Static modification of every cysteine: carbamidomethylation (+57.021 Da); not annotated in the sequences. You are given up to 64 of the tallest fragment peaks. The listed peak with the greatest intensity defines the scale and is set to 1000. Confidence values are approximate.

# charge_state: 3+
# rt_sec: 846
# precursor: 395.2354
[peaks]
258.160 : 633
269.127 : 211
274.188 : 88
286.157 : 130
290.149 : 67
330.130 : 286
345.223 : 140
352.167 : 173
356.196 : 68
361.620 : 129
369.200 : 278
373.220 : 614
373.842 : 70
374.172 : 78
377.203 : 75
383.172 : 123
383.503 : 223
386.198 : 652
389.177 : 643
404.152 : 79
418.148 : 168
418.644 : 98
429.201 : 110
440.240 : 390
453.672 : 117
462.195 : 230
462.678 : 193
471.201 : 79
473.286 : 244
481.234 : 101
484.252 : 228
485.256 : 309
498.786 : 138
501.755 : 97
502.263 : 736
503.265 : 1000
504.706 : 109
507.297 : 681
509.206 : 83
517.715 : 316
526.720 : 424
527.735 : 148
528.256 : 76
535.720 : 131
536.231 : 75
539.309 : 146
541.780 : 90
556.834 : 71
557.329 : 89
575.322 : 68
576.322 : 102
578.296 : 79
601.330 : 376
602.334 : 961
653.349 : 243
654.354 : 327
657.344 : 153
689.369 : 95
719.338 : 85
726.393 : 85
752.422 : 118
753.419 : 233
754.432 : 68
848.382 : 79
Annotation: 274.188 is y2, 345.223 is y3, 507.297 is y9++, 556.834 is y10++, 726.393 is b7, 498.786 is y9-NH3++
Peptide call: AVVRDGQLAVR
Assignment confidence: 90%
Modifications: none | Theoretical neutral mass: 1182.6833 Da | Bond coverage: 5 of 10 | Order not fixed by the main ion series: V3-Q7, V10-R11
Further peaks fit a co-eluting peptide: VDDVVNVAGHR (3+), giving 330.130 is b3, 369.200 is y3, 429.201 is b4, 440.240 is y4, 539.309 is y5, 653.349 is y6, 752.422 is y7

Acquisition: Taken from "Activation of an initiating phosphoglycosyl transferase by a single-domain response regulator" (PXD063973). Species sampled: Myxococcus xanthus DK 1622. The sample: strain: DK1622 background; material: cells. Protein cleavage by trypsin. Peptides were fragmented with HCD and the spectra were recorded on Orbitrap Exploris 480.